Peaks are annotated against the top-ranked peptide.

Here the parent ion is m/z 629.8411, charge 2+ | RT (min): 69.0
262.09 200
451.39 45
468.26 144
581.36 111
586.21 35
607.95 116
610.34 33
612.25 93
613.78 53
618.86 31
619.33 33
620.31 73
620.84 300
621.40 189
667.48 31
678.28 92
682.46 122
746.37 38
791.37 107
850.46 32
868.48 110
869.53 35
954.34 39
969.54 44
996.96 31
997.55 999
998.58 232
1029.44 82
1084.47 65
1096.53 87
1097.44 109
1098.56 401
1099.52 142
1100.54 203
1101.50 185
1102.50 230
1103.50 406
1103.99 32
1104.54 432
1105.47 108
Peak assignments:
262.09 → y2 +SR
678.28 → y5 +TWE
791.37 → y6 +L
468.26 → b1 +(tmtpro)-Y
581.36 → b2 +L
682.46 → b3 +T
868.48 → b4 +W
997.55 → b5 +E
1084.47 → b6 +S
850.46 → b4-H2O
969.54 → a5
620.84 → precursor-H2O++
869.53 → b4 isotope
998.58 → b5 isotope
Best candidate: (tmtpro)-YLTWESR
Match probability: 99%
Mass error: -0.1 ppm
Matched intensity: 44%
Cleavages seen: 6 of 6
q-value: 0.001
Measured neutral mass: 1257.668 Da
Order taken from the database: none

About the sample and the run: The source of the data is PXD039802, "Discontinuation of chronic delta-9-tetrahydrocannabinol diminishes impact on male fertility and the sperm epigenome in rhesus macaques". The sample was obtained from Macaca mulatta. Experimental condition: run type: fraction series; material: seminal fluid; mixed conditions: pre-THC, moderate THC, heavy THC and post-discontinuation samples plus pooled reference. Proteins were cut into peptides with trypsin. The mass spectrometer was Orbitrap Fusion. MS2 resolution: low (0.5 m/z tolerance).